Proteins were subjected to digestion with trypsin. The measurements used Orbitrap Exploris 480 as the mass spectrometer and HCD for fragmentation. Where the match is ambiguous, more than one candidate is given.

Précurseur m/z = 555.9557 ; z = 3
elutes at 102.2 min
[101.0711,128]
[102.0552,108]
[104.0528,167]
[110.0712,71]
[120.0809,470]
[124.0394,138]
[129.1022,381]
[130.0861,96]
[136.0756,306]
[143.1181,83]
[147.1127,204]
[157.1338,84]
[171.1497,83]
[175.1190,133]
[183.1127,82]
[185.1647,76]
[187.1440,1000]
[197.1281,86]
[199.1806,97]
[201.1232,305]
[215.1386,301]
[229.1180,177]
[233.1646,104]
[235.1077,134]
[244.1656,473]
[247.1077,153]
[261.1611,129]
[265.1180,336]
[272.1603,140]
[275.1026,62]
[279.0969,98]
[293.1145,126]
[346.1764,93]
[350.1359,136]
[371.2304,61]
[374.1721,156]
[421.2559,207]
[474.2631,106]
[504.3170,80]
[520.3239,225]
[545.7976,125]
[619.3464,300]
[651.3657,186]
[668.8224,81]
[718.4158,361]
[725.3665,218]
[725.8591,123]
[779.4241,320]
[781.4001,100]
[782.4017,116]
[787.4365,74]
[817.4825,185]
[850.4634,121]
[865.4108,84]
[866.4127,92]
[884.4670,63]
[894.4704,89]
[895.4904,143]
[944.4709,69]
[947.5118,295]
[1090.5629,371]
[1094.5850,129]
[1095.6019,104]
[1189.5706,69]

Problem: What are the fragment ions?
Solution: 175.1190: y1+ +R; 421.2559: y3+ +FV; 520.3239: y4+ +V; 651.3657: y5+ +M; 779.4241: y7+ +GA; 850.4634: y8+ +A; 947.5118: y9+ +P; 474.2631: y9++; 272.1603: b3+ +TGL; 371.2304: b4+ +V; 244.1656: a3+; 104.0528: Imm-M; 120.0809: Imm-F

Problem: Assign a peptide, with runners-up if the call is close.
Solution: TGLVSC(+57.02)TPAGAMVFVR
Match confidence: almost certain

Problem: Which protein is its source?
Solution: Bifunctional protein FolD (folD, Q1MLB6, Rhizobium johnstonii), residues 137 to 152 (not unique: other genes encoding it, 1).

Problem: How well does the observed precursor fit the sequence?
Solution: Computed m/z 555.9532, giving +4.5 ppm error.

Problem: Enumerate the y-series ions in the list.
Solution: y1, y3, y4, y5, y7, y8 and y9.

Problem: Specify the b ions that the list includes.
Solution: b3 and b4.